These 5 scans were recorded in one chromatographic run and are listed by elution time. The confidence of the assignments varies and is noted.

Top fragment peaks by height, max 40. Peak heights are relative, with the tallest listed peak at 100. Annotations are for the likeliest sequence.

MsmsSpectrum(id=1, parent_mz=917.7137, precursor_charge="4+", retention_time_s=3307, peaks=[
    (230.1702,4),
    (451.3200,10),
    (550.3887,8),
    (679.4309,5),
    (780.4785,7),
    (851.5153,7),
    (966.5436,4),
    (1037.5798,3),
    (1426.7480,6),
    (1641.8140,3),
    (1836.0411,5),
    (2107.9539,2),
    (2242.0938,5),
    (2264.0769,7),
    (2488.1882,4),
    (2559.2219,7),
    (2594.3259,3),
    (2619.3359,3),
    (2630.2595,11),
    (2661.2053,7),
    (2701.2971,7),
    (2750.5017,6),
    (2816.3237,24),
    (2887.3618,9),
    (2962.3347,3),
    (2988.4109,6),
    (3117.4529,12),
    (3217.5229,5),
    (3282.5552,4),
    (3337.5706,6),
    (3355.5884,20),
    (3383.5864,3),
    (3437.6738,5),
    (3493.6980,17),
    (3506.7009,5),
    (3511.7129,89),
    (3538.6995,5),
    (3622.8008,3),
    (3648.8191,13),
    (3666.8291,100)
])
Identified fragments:
- y1 +K[+304.2071], 451.3200
- y2 +V, 550.3887
- y3 +E, 679.4309
- y4 +T, 780.4785
- y5 +A, 851.5153
- y6 +D, 966.5436
- y7 +A, 1037.5798
- y19, 2619.3359
- b16, 2264.0769
- b26, 3217.5229
Best match: [+304.2071]-AEGAGTEEEGTQK[+304.2071]ESEPQAAADATEVK[+304.2071] and a sodium ion in place of a proton (+21.982 Da), position not fixed by the fragments
Match confidence: 40%
Competing matches: none of these (60%)
Precursor neutral mass: 3666.826 Da

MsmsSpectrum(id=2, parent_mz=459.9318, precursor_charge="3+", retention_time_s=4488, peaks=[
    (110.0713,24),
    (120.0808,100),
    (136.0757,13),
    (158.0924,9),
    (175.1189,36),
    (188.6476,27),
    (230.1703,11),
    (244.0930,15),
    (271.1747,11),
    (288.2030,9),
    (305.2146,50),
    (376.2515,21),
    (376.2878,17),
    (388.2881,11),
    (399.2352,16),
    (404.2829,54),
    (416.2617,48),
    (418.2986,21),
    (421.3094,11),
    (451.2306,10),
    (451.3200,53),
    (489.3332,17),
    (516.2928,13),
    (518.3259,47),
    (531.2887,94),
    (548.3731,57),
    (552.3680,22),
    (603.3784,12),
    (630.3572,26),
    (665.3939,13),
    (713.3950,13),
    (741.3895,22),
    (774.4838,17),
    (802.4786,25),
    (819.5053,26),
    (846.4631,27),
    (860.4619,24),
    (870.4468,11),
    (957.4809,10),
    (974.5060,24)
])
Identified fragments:
- y1 +R, 175.1189
- y2 +I, 288.2030
- y3 +Q, 416.2617
- y4 +D, 531.2887
- y5 +V, 630.3572
- y6 +T[-18.0106], 713.3950
- y7 +F, 860.4619
- y8 +N, 974.5060
- b1 +[+304.2071]-V, 404.2829
- b2 +N, 518.3259
- b3 +F, 665.3939
- y1-NH3, 158.0924
- y2-NH3, 271.1747
- y3-NH3, 399.2352
- y8-NH3, 957.4809
- a1, 376.2878
- DQ internal, 244.0930
- immonium F, 120.0808
- cleaved tag, 305.2146
Best match: [+304.2071]-VNFT[-18.0106]VDQIR
Match confidence: 90%
Mass error: -0.1 ppm | Cleavages seen: 8 of 8 | Source protein: Elongation factor 2 (Eef2, P05197) | Location: 2-10 | Species: Rattus norvegicus | Precursor neutral mass: 1376.774 Da

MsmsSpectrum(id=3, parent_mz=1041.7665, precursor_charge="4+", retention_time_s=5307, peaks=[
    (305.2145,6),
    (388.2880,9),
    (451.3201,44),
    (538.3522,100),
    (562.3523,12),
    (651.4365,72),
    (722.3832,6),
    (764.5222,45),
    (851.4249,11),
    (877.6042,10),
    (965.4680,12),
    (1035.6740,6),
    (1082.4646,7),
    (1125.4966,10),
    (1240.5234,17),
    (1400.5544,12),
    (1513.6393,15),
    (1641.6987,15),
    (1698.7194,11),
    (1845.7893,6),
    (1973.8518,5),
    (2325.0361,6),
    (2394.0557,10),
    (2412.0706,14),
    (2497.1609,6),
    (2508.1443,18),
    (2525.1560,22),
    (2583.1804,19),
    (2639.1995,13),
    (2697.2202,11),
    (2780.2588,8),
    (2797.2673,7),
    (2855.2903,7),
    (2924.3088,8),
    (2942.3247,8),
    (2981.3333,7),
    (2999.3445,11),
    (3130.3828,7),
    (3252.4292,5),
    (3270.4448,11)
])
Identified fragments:
- y1 +K[+304.2071], 451.3201
- y2 +S, 538.3522
- y3 +I, 651.4365
- y4 +L, 764.5222
- y5 +L, 877.6042
- y7 +GT, 1035.6740
- b2 +K[+304.2071]E, 562.3523
- b3 +C[+57.0215], 722.3832
- b4 +E, 851.4249
- b5 +N, 965.4680
- b6 +C[+57.0215], 1125.4966
- b7 +D, 1240.5234
- b8 +C[+57.0215], 1400.5544
- b9 +L, 1513.6393
- b10 +Q, 1641.6987
- b11 +G, 1698.7194
- b12 +F, 1845.7893
- b13 +Q, 1973.8518
- b16 +LTH, 2325.0361
- b17 +S, 2412.0706
- b18 +L, 2525.1560
- b20 +GG, 2639.1995
- b22 +GT, 2797.2673
- b17-H2O, 2394.0557
- b18-NH3, 2508.1443
- b22-NH3, 2780.2588
- b24-NH3, 2924.3088
- b25-NH3, 2981.3333
- b28-NH3, 3270.4448
- a18, 2497.1609
- cleaved tag, 305.2145
Best match: K[+304.2071]EC[+57.0215]ENC[+57.0215]DC[+57.0215]LQGFQLTHSLGGGTGSGMGTLLISK[+304.2071]
Match confidence: 99%
Mass error: -0.9 ppm | Cleavages seen: 23 of 32 | Source protein: Tubulin beta-3 chain (Tubb3, Q4QRB4) | Location: 122-154 | Species: Rattus norvegicus | Precursor neutral mass: 4163.037 Da

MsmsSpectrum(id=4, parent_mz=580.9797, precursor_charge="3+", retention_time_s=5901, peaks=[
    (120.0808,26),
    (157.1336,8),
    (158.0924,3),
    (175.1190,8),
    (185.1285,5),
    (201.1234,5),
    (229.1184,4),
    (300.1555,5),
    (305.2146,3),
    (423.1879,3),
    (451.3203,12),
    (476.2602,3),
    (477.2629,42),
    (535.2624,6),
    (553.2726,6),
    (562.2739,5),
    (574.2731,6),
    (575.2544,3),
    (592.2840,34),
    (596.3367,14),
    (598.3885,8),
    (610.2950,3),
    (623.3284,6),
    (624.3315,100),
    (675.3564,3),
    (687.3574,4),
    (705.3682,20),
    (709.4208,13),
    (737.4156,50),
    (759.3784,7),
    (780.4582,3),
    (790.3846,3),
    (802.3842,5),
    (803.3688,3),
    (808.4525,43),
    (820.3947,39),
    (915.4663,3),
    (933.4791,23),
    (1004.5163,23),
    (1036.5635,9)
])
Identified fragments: no ion series assigned
Best match: no peptide assigned
Precursor neutral mass: 1739.917 Da

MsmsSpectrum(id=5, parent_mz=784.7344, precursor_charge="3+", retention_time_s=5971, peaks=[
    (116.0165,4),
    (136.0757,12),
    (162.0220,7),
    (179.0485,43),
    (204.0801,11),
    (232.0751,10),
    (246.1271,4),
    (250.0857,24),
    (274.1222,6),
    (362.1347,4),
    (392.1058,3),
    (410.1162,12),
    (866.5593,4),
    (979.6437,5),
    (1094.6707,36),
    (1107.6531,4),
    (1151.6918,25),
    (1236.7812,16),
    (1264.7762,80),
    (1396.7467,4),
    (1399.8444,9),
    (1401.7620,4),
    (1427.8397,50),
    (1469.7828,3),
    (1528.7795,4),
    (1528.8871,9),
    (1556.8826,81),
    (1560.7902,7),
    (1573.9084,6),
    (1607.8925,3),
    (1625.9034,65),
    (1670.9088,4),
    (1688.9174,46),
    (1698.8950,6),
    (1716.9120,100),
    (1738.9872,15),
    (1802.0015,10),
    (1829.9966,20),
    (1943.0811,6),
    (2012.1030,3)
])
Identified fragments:
- y1 +C[+57.0215], 179.0485
- y2 +A, 250.0857
- y3 +C[+57.0215], 410.1162
- b2 +[+304.2071]-EK[+304.2071], 866.5593
- b3 +L, 979.6437
- b4 +D, 1094.6707
- b5 +G, 1151.6918
- b6 +L, 1264.7762
- b7 +Y, 1427.8397
- b8 +E, 1556.8826
- b9 +C[+57.0215], 1716.9120
- b10 +I, 1829.9966
- b11 +L, 1943.0811
- y2-H2O, 232.0751
- y3-H2O, 392.1058
- b9-H2O, 1698.8950
- a6, 1236.7812
- a7, 1399.8444
- a8, 1528.8871
- a9, 1688.9174
- a10, 1802.0015
- C[+57.0215]I-CO internal, 246.1271
- C[+57.0215]I internal, 274.1222
- immonium Y, 136.0757
Best match: [+304.2071]-EK[+304.2071]LDGLYEC[+57.0215]ILC[+57.0215]AC[+57.0215]
Match confidence: 99%
Mass error: -0.3 ppm | Cleavages seen: 12 of 13 | Precursor neutral mass: 2351.181 Da

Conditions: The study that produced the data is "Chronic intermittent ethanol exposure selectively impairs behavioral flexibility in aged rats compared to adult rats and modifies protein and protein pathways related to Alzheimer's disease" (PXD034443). This one is from Rattus norvegicus. Hippocampus homogenized in 8 M urea/HEPES by sonication, reduced with TCEP, alkylated with iodoacetamide, trypsin digested; TMTpro labelled, fractionated, phosphopeptides enriched for phospho runs; analysed on Q Exactive HF. Sample conditions: material: hippocampus; time: young adult (8 weeks old at start); tmt mix: ethanol gavage and water gavage rats; fraction: 5. Enzyme: trypsin. Instrument = Q Exactive HF.